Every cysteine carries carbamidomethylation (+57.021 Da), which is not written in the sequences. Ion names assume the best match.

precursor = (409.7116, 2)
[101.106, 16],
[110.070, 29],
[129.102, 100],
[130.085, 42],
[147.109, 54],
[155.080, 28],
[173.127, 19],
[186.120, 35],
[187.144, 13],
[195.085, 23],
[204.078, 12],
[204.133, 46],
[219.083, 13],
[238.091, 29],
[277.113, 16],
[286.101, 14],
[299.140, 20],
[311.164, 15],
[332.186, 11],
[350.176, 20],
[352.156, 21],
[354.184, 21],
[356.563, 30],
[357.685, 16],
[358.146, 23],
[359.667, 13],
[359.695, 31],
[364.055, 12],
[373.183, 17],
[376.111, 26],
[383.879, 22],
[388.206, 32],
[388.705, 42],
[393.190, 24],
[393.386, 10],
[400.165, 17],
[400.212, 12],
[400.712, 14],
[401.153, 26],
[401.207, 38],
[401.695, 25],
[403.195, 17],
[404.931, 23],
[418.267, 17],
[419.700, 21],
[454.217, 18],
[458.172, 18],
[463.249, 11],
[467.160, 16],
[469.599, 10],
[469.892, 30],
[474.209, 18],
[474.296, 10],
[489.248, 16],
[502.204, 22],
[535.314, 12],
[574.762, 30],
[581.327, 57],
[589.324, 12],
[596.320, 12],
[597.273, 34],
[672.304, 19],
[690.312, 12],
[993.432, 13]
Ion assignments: y1 +K = 147.109, y2 +G = 204.133, y4 +TI = 418.267, y5 +Y = 581.327, y6(2+) +H = 359.695, b2 +(+43.01)-GH = 238.091, b3 +Y = 401.153, b4 +T = 502.204, b6 +IG = 672.304, y1-H2O = 129.102, y1-NH3 = 130.085, y2-H2O = 186.120, b5-H2O = 597.273, b5-H2O(2+) = 299.140, a4 = 474.209, immonium K = 101.106, immonium H = 110.070
Leading candidate: (+43.01)-GHYTIGK (confidence 85%)
Modifications: carbamylation on the N-terminus
Theoretical neutral mass: 817.4083 Da
Precursor mass error: +0.5 ppm
Share of listed intensity explained: 40%
Cleavages seen: 6 of 6
Order taken from the database: none

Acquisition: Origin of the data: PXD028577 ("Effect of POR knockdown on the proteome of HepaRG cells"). The analysed material came from Homo sapiens. Proteomic effects of CRISPR/Cas9-mediated POR knockdown in the human hepatic cell line HepaRG were studied. Two independent POR knockdown lines were compared with a vector control line using label-free LC-MS/MS, with three biological replicates each. Experimental condition: strain: HepaRG; material: differentiated HepaRG cells; genotype: vector control. Cleavage enzyme: trypsin. Instrument: 6550 iFunnel Q-TOF LC/MS.